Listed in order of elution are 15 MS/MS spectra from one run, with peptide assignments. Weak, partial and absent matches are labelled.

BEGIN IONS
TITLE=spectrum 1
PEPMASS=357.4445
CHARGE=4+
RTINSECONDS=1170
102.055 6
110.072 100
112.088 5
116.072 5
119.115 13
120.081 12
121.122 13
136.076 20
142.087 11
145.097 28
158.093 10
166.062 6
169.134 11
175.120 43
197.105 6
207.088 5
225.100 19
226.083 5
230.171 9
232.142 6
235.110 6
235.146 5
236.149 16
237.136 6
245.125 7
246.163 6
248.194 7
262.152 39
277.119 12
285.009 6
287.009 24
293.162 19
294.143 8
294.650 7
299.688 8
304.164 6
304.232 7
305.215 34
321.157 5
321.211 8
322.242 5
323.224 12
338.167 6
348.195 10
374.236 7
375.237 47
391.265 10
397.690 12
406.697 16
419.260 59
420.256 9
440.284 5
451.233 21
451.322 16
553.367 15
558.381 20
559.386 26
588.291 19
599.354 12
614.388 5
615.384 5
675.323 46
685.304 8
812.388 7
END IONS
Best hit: [TMTpro]-NPVHSHFER
Confidence in the match: almost certain, 99%
Peak identities: immonium E (102.055); immonium H (110.072); immonium R-NH3 (112.088); immonium F (120.081); y1-NH3 (158.093); y1 (175.120); y4²⁺ (294.650); y2 (304.164); tag ion (305.215); y5²⁺ (338.167); a1 (391.265); y6-H2O²⁺ (397.690); y6²⁺ (406.697); b1 (419.260); y3 (451.233); y4 (588.291); b3 (615.384); y5 (675.323); y6 (812.388)

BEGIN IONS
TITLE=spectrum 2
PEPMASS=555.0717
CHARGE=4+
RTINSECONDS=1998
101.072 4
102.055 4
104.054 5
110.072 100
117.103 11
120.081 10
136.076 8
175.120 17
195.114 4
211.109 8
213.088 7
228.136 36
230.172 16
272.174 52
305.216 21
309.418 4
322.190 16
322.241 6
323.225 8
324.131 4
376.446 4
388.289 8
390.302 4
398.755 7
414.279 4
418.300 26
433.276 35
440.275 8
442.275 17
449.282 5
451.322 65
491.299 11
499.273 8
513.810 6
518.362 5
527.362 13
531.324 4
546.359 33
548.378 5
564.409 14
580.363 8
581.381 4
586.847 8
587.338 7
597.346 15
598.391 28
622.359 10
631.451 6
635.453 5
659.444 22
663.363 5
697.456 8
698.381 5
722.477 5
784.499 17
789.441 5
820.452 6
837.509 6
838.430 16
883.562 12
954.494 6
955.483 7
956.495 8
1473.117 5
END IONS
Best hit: [TMTpro]-QLIHTFQAHDSAIK[TMTpro]
Confidence in the match: almost certain, 99%
Peak identities: immonium Q (101.072); immonium H (110.072); immonium F (120.081); tag ion (305.216); int. AHD (324.131); b4²⁺ (398.755); b1 (433.276); b5-H2O²⁺ (440.275); b5²⁺ (449.282); y1 (451.322); b10³⁺ (499.273); b6-H2O²⁺ (513.810); a2 (518.362); b2 (546.359); y2 (564.409); b7²⁺ (586.847); y8²⁺ (587.338); b8²⁺ (622.359); a3 (631.451); y3 (635.453); b3 (659.444); y4 (722.477); y5 (837.509)

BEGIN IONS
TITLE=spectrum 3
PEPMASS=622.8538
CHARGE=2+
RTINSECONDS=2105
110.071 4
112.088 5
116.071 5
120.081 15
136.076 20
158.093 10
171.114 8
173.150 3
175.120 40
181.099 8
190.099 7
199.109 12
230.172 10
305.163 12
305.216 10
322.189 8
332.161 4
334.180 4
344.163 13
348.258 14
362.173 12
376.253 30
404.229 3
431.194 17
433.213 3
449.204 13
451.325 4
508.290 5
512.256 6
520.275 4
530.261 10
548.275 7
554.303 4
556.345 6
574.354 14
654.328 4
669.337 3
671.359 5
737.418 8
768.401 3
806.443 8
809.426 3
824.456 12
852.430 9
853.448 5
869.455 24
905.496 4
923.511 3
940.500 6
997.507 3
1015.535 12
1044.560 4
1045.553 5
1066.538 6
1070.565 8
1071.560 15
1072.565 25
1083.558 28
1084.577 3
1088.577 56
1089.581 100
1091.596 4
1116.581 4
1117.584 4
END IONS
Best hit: [TMTpro]-APTYSVFR
Confidence in the match: almost certain, 99%
Peak identities: immonium R-NH3 (112.088); immonium F (120.081); immonium Y (136.076); y1-NH3 (158.093); y1 (175.120); y2-NH3 (305.163); tag ion (305.216); y2 (322.189); int. SVF (334.180); int. PTY-H2O (344.163); a1 (348.258); int. PTY (362.173); b1 (376.253); y3-NH3 (404.229); int. PTYS (449.204); y4 (508.290); int. PTYSV (548.275); b3-H2O (556.345); b3 (574.354); y5-NH3 (654.328); y5 (671.359); b4 (737.418); b5-H2O (806.443); b5 (824.456); y7-NH3 (852.430); y7 (869.455); b6 (923.511)

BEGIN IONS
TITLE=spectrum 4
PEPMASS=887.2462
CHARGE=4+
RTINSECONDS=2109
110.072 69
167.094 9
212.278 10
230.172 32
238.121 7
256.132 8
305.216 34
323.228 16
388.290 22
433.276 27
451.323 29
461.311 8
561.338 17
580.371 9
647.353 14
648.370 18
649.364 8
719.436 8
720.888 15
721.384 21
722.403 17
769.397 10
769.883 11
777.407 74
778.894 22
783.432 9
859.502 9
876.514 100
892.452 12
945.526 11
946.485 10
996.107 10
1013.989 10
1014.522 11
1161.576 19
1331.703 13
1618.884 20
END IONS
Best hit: [TMTpro]-QQSEPASELGHSLNENVLK[TMTpro]PAQEK[TMTpro]
Confidence in the match: highly likely, 90%
Peak identities: immonium H (110.072); int. PAS-H2O (238.121); int. PAS (256.132); tag ion (305.216); b1 (433.276); y1 (451.323); b2 (561.338); y2 (580.371); b3 (648.370); b12-H2O²⁺ (769.397); b12-NH3²⁺ (769.883); b4 (777.407); y5-NH3 (859.502); y5 (876.514); y12²⁺ (996.107); b7-H2O (1014.522); b8 (1161.576); b10 (1331.703)

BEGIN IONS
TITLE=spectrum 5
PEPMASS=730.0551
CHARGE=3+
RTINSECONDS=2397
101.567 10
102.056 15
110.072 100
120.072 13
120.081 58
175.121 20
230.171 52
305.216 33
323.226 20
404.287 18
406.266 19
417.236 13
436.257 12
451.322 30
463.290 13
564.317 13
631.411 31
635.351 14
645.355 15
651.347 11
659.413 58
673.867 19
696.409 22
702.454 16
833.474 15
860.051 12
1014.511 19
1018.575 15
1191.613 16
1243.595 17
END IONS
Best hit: [TMTpro]-MQSFSEVELHNMK[TMTpro]
Confidence in the match: almost certain, 99%
Peak identities: immonium E (102.056); immonium H (110.072); immonium F (120.081); tag ion (305.216); y4²⁺ (417.236); b1 (436.257); y1 (451.322); b2 (564.317); b3 (651.347); y3 (696.409); y4 (833.474)

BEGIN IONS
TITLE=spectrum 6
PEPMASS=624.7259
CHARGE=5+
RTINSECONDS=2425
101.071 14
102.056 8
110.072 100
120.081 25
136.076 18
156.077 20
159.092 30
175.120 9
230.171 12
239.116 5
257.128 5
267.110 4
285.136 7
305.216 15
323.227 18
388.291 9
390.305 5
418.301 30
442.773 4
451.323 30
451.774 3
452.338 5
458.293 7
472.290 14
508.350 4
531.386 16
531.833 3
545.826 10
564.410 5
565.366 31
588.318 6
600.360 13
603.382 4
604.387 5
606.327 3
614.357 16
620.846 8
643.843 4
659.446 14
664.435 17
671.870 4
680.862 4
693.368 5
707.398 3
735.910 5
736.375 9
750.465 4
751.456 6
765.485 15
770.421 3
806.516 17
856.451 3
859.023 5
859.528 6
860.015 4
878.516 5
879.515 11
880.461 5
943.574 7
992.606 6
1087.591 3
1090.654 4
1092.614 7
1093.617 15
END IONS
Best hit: [TMTpro]-LIQFHFHWGSSDGQGSEHTVNK[TMTpro]
Confidence in the match: almost certain, 99%
Peak identities: immonium Q (101.071); immonium E (102.056); immonium H (110.072); immonium F (120.081); immonium W (159.092); int. HT (239.116); int. EH (267.110); int. FH (285.136); tag ion (305.216); a1 (390.305); b1 (418.301); y5-H2O²⁺ (442.773); y1 (451.323); y5²⁺ (451.774); b5²⁺ (472.290); b2 (531.386); b6²⁺ (545.826); y2 (565.366); y8²⁺ (588.318); b7²⁺ (614.357); y9-NH3²⁺ (643.843); b3 (659.446); y3 (664.435); y10²⁺ (680.862); b8²⁺ (707.398); b9²⁺ (735.910); y4 (765.485); b10-H2O²⁺ (770.421); b4 (806.516); b12²⁺ (880.461); b5 (943.574); b6 (1090.654)

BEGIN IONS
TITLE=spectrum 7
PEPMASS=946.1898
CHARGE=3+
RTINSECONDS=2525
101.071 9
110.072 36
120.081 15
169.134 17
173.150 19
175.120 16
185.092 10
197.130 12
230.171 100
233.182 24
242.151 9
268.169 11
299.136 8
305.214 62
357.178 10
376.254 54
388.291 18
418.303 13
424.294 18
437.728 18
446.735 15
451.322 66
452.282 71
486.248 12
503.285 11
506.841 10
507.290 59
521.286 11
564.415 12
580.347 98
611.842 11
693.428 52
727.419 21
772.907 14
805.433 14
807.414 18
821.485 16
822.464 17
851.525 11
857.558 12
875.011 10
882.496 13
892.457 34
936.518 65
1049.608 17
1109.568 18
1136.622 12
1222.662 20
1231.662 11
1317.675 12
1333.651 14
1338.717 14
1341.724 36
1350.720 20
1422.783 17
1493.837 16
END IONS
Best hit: [TMTpro]-AMPSNSPVAALAATGK[TMTpro]EEGLSAR
Confidence in the match: highly likely, 90%
Peak identities: y1 (175.120); tag ion (305.214); b1 (376.254); y5 (503.285); b2 (507.290); b5 (805.433); y15²⁺ (875.011); b6 (892.457); y22-NH3²⁺ (1222.662); y11 (1422.783); y12 (1493.837)

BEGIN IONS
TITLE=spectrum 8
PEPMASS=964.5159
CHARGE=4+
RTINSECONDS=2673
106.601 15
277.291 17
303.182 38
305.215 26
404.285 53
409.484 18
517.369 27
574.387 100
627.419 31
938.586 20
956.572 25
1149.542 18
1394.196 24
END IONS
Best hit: [TMTpro]-VLGPPTSIPPK[TMTpro]PPGPVTMDSESEEMLAADQR
Confidence in the match: about even, 60%
Lower-ranked matches: none of these (about even, 40%)
Peak identities: y2 (303.182); tag ion (305.215); b1 (404.285); b2 (517.369); b3 (574.387); int. PPK[TMTpro] (627.419); b7 (956.572); y10 (1149.542)

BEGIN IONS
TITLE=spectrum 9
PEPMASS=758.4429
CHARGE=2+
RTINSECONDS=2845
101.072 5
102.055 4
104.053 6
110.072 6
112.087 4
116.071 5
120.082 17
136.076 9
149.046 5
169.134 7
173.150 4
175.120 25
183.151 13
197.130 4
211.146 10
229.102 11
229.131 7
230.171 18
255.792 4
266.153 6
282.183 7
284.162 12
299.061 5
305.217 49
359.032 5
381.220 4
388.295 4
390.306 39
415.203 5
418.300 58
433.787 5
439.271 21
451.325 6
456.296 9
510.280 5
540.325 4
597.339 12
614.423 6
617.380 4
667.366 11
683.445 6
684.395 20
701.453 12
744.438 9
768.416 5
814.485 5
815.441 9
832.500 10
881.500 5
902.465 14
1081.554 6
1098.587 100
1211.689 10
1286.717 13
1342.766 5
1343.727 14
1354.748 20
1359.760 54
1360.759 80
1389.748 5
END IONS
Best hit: [TMTpro]-LPVSMPMPIAR
Confidence in the match: almost certain, 99%
Peak identities: immonium M (104.053); immonium R-NH3 (112.087); int. PV-CO (169.134); y1 (175.120); int. PI-CO (183.151); int. PV (197.130); int. PI (211.146); int. MP (229.102); y2-NH3 (229.131); int. PVS-H2O (266.153); int. PIA (282.183); int. PVS (284.162); tag ion (305.217); a1 (390.306); int. PVSM (415.203); b1 (418.300); y4-NH3 (439.271); y4 (456.296); int. PMPIA (510.280); b3 (614.423); y6-NH3 (667.366); b4-H2O (683.445); y6 (684.395); b4 (701.453); b5-H2O (814.485); y7 (815.441); b5 (832.500); y8 (902.465); y10-NH3 (1081.554); y10 (1098.587)

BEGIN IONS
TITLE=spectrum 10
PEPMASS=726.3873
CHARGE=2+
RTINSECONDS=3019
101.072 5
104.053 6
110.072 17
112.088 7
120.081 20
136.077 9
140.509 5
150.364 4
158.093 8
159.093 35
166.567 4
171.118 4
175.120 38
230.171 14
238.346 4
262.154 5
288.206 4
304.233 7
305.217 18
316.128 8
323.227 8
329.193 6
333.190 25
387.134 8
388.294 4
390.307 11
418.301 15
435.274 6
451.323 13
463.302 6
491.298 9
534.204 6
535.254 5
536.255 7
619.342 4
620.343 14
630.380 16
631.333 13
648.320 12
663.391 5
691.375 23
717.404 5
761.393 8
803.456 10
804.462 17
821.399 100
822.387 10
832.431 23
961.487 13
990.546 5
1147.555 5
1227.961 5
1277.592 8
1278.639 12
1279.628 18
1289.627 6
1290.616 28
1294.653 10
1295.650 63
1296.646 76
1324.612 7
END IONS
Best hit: [TMTpro]-WEAIWEASR
Confidence in the match: almost certain, 99%
Peak identities: immonium R-NH3 (112.088); y1-NH3 (158.093); immonium W (159.093); y1 (175.120); y2 (262.154); tag ion (305.217); y3 (333.190); a1 (463.302); b1 (491.298); b2 (620.343); y5 (648.320); a3 (663.391); b3 (691.375); y6 (761.393); b4 (804.462); y7 (832.431); y8 (961.487); b5 (990.546)

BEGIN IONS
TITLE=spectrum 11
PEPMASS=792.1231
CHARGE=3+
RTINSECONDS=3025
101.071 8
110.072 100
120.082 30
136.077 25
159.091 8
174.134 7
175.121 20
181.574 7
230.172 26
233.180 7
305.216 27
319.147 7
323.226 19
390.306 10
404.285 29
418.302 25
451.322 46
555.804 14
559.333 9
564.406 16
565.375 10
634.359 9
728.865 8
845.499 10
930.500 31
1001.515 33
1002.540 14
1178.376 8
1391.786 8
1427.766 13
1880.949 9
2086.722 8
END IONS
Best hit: [TMTpro]-IFYSDAHFGNIQLIK[TMTpro]
Confidence in the match: almost certain, 99%
Peak identities: immonium Q (101.071); immonium H (110.072); immonium F (120.082); immonium Y (136.077); tag ion (305.216); a1 (390.306); b1 (418.302); y1 (451.322); y2 (564.406); b2 (565.375); b10²⁺ (728.865); b5 (930.500); b6 (1001.515)

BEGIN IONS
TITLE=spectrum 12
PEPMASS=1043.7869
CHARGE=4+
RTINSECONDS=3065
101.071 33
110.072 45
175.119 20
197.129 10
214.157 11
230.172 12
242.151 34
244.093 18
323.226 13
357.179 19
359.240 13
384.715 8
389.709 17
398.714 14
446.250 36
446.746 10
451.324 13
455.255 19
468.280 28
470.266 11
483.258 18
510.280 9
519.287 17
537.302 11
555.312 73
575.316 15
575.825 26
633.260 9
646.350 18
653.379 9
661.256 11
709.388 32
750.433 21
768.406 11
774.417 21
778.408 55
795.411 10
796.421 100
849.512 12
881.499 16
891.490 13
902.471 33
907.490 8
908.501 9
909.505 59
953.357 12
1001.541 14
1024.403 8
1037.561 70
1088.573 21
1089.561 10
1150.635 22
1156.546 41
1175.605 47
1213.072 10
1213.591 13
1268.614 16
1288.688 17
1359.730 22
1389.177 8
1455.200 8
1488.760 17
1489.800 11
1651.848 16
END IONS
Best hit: [TMTpro]-YSPGSLQILDQLQLPEHC[Carbamidomethyl]HYEALSSVQQASEAIR
Confidence in the match: almost certain, 99%
Peak identities: immonium Q (101.071); immonium H (110.072); y1 (175.119); int. LQ-CO (214.157); int. LQ (242.151); int. DQ (244.093); int. LDQ (357.179); y3 (359.240); b1 (468.280); int. QILD (470.266); int. PGSLQ (483.258); b2-H2O (537.302); b2 (555.312); y5 (575.316); y6 (646.350); int. PEHC[Carbamidomethyl]H (661.256); b4 (709.388); y7 (774.417); b5-H2O (778.408); b5 (796.421); b6-H2O (891.490); y8 (902.471); b6 (909.505); y9 (1001.541); b7 (1037.561); y10 (1088.573); b8 (1150.635); y20²⁺ (1156.546); y11 (1175.605); y21²⁺ (1213.072); y22-NH3²⁺ (1268.614); y12 (1288.688); y13 (1359.730); y24-NH3²⁺ (1389.177); y25²⁺ (1455.200); y14 (1488.760); b11-NH3 (1489.800); y15 (1651.848)

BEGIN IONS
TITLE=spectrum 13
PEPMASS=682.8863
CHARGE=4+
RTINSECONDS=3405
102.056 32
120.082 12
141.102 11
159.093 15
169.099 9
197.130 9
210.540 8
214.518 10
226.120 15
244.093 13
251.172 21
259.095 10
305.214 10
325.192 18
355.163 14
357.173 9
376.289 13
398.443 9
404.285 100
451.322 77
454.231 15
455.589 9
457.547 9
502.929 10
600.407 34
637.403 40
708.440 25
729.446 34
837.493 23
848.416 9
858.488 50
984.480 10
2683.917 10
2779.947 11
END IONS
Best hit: [TMTpro]-VPVEEPAGELPLNEIEAWK[TMTpro]
Confidence in the match: highly likely, 90%
Peak identities: immonium E (102.056); int. PA-CO (141.102); immonium W (159.093); int. PA (169.099); int. PV (197.130); int. PAG (226.120); int. NE (244.093); int. EE (259.095); tag ion (305.214); int. EPAG (355.163); a1 (376.289); b1 (404.285); y1 (451.322); int. PLNE (454.231); b3 (600.407); y2 (637.403); y3 (708.440); b4 (729.446); b5 (858.488)

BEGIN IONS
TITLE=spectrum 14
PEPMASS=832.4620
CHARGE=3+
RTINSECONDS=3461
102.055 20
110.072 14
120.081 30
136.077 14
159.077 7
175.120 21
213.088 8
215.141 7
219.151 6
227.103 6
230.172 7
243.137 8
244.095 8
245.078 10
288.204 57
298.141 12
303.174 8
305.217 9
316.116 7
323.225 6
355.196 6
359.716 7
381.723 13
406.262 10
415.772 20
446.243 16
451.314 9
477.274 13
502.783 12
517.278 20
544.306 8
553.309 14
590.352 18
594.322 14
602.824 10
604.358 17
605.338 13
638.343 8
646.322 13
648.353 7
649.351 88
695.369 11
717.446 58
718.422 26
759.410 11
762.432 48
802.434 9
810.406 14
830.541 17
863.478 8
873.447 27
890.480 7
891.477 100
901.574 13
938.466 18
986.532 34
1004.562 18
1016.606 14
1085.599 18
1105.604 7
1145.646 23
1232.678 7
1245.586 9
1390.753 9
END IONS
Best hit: [TMTpro]-TAGDIELTGTFVINLEGGDIR
Confidence in the match: highly likely, 90%
Peak identities: immonium E (102.055); immonium F (120.081); int. TG (159.077); y1 (175.120); int. LT (215.141); int. IE (243.137); int. AGD (244.095); y2 (288.204); tag ion (305.217); b1 (406.262); y5 (517.278); y6 (646.322); b4 (649.351); y7 (759.410); b5 (762.432); a6 (863.478); y8 (873.447); b6 (891.477); y9 (986.532); b7 (1004.562); y10 (1085.599); b8 (1105.604); y11 (1232.678); y13 (1390.753)

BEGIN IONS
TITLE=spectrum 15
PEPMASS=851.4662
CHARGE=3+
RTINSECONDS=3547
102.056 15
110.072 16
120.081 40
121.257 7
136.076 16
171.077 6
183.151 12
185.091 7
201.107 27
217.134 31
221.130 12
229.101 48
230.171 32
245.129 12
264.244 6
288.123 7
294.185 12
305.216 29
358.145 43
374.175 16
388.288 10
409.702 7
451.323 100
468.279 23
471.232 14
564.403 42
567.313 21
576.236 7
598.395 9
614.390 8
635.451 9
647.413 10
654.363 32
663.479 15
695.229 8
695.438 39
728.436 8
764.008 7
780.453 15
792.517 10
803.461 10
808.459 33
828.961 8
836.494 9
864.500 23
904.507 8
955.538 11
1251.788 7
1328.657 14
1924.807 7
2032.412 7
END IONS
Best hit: [TMTpro]-YWPLYGEDPITFAPFK[TMTpro]
Confidence in the match: highly likely, 90%
Peak identities: immonium E (102.056); immonium F (120.081); immonium Y (136.076); tag ion (305.216); y1 (451.323); b1 (468.279); y2 (598.395); b2 (654.363); y3 (695.438); b4 (864.500); b8 (1328.657)

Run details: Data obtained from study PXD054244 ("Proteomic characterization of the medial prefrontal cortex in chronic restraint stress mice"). In terms of species, the sample is from Mus musculus. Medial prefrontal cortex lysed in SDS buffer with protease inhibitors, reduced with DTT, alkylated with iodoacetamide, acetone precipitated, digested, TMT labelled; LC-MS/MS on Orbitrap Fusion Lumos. The sample: material: medial prefrontal cortex. Proteins were proteolysed with trypsin. Data were collected on Orbitrap Fusion Lumos.